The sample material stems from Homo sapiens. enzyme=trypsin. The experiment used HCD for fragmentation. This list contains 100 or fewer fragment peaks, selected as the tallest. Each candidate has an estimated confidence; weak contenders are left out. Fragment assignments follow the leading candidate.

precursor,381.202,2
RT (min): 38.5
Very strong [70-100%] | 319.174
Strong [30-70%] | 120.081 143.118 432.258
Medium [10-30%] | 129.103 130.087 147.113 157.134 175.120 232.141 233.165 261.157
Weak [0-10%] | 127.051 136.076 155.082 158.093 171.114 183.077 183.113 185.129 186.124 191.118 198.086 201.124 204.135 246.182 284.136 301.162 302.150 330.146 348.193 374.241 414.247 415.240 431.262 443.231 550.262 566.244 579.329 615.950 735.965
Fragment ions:
175.12	y1
232.14	y2
319.17	y3
432.26	y4
579.33	y5
183.08	b2
330.15	b3
443.23	b4
158.09	y1-NH3
301.16	y3-H2O
414.25	y4-H2O
155.08	a2
302.15	a3
183.11	internal LS-H2O
201.12	internal LS
348.19	internal FLS
120.08	imm(F)
Peptide candidates:
1. [-17.0265]-QAFLSGR (confidence 99%)
PTMs: cyclisation to pyroglutamate on the N-terminus; Explained intensity: 59%; Cleavages seen: 5 of 6; Source protein: Aldehyde dehydrogenase family 3 member A2 (ALDH3A2, P51648); Protein's organism: Homo sapiens; Order not fixed by the main ion series: Q1-A2